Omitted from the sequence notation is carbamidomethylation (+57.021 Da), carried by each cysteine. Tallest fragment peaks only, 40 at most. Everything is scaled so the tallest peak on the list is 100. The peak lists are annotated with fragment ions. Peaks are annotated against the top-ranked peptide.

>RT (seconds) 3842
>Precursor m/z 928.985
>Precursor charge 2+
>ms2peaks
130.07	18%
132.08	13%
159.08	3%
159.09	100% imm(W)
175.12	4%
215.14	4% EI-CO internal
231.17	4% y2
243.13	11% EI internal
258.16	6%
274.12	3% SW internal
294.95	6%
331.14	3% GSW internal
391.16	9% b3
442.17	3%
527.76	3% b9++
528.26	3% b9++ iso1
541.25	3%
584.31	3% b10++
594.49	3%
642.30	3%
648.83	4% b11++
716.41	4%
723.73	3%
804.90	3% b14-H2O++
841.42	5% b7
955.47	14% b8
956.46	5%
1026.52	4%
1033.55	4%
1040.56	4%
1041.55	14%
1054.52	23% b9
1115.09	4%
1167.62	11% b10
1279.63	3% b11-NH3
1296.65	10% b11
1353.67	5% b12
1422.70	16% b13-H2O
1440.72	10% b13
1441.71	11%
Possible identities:
  FNEIHSLNVLEGSWVL (99%)
Mods: none
Protein match: Gamma-crystallin D (CRYGD, P07320)
Position in protein: 118-133
Precursor neutral mass: 1855.955 Da

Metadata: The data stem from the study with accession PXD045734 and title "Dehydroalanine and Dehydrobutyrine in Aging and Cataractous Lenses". The biological source of the sample is Homo sapiens. Sample details: material: lens fiber cells; extract: urea-insoluble fraction; lens region: inner nucleus. Protease used: trypsin. Setup: Q Exactive, HCD.